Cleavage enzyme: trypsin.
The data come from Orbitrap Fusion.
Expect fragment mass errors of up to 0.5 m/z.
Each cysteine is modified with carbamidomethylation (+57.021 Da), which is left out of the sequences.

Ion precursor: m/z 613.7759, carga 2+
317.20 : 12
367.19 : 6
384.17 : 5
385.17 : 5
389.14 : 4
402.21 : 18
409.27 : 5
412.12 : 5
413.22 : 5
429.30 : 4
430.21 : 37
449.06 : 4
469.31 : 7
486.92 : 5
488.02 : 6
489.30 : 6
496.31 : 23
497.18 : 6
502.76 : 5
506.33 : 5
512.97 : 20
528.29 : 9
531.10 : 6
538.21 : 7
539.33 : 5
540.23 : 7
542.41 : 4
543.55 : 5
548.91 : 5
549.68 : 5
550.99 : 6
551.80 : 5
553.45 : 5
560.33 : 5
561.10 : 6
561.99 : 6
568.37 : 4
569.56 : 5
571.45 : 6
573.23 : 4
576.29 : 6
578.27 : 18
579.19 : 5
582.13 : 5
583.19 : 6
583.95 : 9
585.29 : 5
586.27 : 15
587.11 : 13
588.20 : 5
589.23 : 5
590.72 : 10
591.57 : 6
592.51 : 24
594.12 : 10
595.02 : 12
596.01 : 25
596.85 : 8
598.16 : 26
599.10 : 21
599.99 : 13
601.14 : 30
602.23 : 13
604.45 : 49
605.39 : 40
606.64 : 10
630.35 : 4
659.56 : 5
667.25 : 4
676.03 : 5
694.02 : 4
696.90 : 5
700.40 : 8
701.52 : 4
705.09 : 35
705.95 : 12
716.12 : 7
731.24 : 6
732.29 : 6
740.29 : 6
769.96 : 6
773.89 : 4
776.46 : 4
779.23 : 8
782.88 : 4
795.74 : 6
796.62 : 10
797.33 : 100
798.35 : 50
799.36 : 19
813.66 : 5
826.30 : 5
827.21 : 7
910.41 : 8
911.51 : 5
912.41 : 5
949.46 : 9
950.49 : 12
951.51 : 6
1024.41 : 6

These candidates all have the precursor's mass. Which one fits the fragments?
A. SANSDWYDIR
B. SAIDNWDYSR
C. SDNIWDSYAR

Candidate C, SDNIWDSYAR.

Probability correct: 99%
Assigned peaks: 317.20 -> b3; 402.21 -> a4; 409.27 -> y3; 412.12 -> b4-H2O; 413.22 -> b4-NH3; 430.21 -> b4; 496.31 -> y4; 497.18 -> y4 13C; 512.97 -> y8++; 598.16 -> b5-H2O; 604.45 -> precursor-H2O++; 731.24 -> b6; 797.33 -> y6; 798.35 -> y6 13C; 910.41 -> y7; 911.51 -> y7 13C